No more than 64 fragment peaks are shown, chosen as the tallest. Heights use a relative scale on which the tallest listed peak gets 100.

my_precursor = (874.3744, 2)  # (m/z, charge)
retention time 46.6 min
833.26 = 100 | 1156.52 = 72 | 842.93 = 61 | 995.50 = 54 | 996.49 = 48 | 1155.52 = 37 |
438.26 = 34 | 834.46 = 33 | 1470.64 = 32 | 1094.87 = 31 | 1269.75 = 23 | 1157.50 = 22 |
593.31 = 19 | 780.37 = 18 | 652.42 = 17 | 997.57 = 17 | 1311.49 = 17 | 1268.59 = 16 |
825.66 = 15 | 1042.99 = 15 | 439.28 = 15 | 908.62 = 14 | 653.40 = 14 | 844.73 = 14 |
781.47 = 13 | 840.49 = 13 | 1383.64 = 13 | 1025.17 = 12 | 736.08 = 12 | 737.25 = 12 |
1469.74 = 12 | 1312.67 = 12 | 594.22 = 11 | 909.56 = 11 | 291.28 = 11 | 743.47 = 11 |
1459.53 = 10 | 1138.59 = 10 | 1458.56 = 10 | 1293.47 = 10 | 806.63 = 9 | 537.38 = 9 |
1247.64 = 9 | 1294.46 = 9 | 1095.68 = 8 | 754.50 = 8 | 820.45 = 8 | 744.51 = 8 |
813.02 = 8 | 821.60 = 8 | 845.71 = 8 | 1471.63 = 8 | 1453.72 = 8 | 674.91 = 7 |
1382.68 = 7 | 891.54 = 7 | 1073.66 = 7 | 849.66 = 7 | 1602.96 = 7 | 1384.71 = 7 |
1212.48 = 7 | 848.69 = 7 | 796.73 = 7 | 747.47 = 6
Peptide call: M(+15.99)MSNLC(+57.02)SQQDVFSGK
Est. probability: 70%
Could also be: MM(+15.99)SNLC(+57.02)SQQDVFSGK 30%
Source protein: Albumin (ALB, P19121)
Organism: Gallus gallus
Measured neutral mass: 1746.734 Da
Peak identities (top candidate):
| m/z | ion |
|---|---|
| 291.28 | y3 |
| 438.26 | y4 |
| 537.38 | y5 |
| 652.42 | y6 |
| 780.37 | y7 |
| 908.62 | y8 |
| 995.50 | y9 |
| 1155.52 | y10 |
| 1268.59 | y11 |
| 1382.68 | y12 |
| 1469.74 | y13 |
| 593.31 | b5 |
| 891.54 | y8-NH3 |
| 1138.59 | y10-NH3 |
| 1293.47 | b11-NH3 |
| 1294.46 | b11-NH3 M+1 |

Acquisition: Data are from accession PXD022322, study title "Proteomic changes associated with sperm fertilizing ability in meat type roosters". The sample was taken from Gallus gallus. Conditions of this sample: material: spermatozoa. Protease: trypsin. The mass spectrometer was LTQ Orbitrap Velos. The fragment scans are low resolution (about ±0.5 m/z).